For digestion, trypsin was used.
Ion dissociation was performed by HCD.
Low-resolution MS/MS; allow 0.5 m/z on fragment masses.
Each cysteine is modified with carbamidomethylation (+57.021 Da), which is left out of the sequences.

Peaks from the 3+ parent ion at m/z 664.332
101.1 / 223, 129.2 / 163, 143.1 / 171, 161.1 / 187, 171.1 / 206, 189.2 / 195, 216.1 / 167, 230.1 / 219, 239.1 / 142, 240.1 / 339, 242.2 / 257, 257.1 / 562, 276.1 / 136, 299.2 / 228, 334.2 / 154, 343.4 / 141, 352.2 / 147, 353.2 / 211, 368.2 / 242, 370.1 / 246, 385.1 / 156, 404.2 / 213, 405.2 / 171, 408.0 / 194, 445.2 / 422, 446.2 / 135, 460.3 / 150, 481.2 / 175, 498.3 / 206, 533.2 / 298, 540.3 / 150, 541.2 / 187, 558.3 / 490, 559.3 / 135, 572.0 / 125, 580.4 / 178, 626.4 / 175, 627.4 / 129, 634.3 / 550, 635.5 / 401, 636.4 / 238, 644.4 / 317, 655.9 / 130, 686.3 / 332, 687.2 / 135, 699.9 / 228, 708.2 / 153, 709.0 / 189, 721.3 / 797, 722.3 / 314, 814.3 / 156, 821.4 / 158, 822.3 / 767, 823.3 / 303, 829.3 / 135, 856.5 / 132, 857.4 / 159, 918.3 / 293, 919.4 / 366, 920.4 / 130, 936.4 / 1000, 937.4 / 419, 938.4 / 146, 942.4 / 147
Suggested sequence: STQQLQQQLNTSTQ(deam)QTR
Reliability: 0.50
Close rivals: STQQLQQQLNTSTQQ(deam)TR (confidence 0.50)
The site of the modification is ambiguous.
Ion assignments (best match):
ion	m/z
y2	276.1
y3	404.2
y4	533.2
y5	634.3
y6	721.3
y7	822.3
y8	936.4
b2	189.2
b4	445.2
b5	558.3
b6	686.3
b7	814.3
b8	942.4
b2-H2O	171.1
b5-H2O	540.3
b5-NH3	541.2
a2	161.1
b4 isotope	446.2
b5 isotope	559.3
b6 isotope	687.2
y6 isotope	722.3
y7 isotope	823.3
y8 isotope	937.4